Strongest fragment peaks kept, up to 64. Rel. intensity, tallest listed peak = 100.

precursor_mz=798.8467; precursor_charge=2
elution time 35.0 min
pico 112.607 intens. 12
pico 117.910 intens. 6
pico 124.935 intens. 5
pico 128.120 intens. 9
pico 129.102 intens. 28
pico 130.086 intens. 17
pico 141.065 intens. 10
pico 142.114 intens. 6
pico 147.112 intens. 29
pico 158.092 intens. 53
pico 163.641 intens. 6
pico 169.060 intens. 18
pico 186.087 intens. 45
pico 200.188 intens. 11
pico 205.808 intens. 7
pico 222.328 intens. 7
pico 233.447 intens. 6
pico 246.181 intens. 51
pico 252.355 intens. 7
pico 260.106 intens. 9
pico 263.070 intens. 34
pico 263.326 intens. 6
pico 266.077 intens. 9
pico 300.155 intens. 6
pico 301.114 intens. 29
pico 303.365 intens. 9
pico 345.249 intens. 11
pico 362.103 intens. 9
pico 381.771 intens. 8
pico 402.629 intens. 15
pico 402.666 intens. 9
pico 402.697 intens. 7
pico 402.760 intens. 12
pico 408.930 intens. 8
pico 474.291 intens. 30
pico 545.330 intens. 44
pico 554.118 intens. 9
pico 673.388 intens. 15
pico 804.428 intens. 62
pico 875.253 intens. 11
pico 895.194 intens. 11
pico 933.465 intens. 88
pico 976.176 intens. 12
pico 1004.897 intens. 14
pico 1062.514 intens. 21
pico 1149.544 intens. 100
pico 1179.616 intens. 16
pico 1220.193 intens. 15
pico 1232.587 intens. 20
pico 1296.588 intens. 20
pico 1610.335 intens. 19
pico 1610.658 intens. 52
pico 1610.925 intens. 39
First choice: NADM[Oxidation]SEEMQAEVVK, probability 99%
Mods: oxidation on M4; Formula: C63H105N17O27S2; Precursor mass error: -1.2 ppm; Backbone bonds with an ion: 12 of 13; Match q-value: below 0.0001; Neutral mass: 1595.679 Da
Fragment assignments: 1149.544 is y10; 933.465 is y8; 804.428 is y7; 158.092 is a2; 246.181 is y2; 186.087 is b2; 545.330 is y5; 263.070 is internal DM[Oxidation]; 474.291 is y4; 301.114 is b3; 147.112 is y1; 129.102 is y1-H2O; 1062.514 is y9; 1296.588 is y11; 1232.587 is y11-CH4SO; 169.060 is b2-NH3; 130.086 is y1-NH3; 673.388 is y6; 345.249 is y3; 260.106 is internal MQ; 300.155 is internal AEV

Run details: Taxon: Schistosoma mansoni. Experimental condition: material: esophageal fragment of adult worm; time: adult, 45 days after mouse infection. Enzyme used for proteolysis: trypsin. Measurements were performed with Q Exactive HF as the instrument.